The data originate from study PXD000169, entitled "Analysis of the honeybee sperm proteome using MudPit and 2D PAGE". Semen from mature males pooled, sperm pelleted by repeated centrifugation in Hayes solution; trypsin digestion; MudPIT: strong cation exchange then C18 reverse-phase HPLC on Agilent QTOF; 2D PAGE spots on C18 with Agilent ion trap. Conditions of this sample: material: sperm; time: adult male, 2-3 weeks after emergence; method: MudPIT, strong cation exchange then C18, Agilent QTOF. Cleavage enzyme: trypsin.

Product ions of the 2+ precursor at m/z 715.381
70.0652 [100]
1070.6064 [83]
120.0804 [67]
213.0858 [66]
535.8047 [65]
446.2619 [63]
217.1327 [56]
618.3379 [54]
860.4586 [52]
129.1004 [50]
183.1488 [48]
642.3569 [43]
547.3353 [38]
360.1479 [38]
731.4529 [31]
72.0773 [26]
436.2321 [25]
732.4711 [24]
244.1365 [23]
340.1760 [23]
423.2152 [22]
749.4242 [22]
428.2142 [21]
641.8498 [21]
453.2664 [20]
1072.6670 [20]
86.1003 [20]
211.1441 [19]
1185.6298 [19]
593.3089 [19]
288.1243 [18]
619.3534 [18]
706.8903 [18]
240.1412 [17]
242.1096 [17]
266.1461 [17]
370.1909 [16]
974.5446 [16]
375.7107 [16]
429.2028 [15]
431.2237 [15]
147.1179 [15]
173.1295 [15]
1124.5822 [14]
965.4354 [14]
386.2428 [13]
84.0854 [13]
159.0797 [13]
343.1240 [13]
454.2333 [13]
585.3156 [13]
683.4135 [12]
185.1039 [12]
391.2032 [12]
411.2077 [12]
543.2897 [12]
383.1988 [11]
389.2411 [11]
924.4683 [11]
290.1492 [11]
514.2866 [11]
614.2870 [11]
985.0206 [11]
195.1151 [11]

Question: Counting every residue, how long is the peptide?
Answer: Length: 13 residues.

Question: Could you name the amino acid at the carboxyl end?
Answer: K = lysine.

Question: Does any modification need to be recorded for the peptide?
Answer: No, nothing to report.

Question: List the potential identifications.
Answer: FPDPLELATGLEK [99%]

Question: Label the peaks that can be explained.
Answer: 70.0652 = immonium P | 1070.6064 = y10 | 120.0804 = immonium F | 213.0858 = int(PD) | 535.8047 = y10^2 | 446.2619 = y4 | 217.1327 = a2 | 618.3379 = y6 | 860.4586 = y8 | 129.1004 = y1-H2O | 183.1488 = int(PL-CO) | 360.1479 = b3 | 731.4529 = y7 | 423.2152 = int(PDPL) | 641.8498 = y12^2 | 453.2664 = int(PLEL) | 211.1441 = int(PL) | 1185.6298 = y11 | 593.3089 = y11^2 | 706.8903 = prec-NH3^2 | 147.1179 = y1 | 389.2411 = y3

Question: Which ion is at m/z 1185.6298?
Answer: For m/z 1185.6298, the assignment is y11: the last 11 residues (DPLELATGLEK), charge 1+.

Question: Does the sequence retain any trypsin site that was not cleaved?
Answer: There are none.

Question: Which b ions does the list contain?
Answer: b3.